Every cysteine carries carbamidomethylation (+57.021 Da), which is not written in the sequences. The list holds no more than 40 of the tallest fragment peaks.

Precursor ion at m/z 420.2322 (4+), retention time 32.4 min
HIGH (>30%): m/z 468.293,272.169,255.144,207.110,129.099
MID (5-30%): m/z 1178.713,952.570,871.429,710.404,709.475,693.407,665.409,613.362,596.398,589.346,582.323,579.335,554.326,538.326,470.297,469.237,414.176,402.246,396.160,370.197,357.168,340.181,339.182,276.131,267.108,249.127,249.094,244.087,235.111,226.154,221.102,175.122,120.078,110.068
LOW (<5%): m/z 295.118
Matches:
* SFEHPKNELKPVPR, 99%
Mods: none
Precursor mass error: -0.1 ppm
Share of listed intensity explained: 55%
Backbone bonds with an ion: 8 of 13
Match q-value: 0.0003
Observed mass: 1676.900 Da
Fragment ions:
imm(F)	120.078
y(1)	175.122
a(2)	207.110
b(2)	235.111
y(2)-NH3	255.144
y(2)	272.169
y(4)	468.293
y(10)++	589.346
y(5)	596.398
y(6)	709.475
y(8)	952.570

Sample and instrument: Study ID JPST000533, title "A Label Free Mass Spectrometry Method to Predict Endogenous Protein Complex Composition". The analysed material came from Arabidopsis thaliana. The proteins underwent trypsin digestion.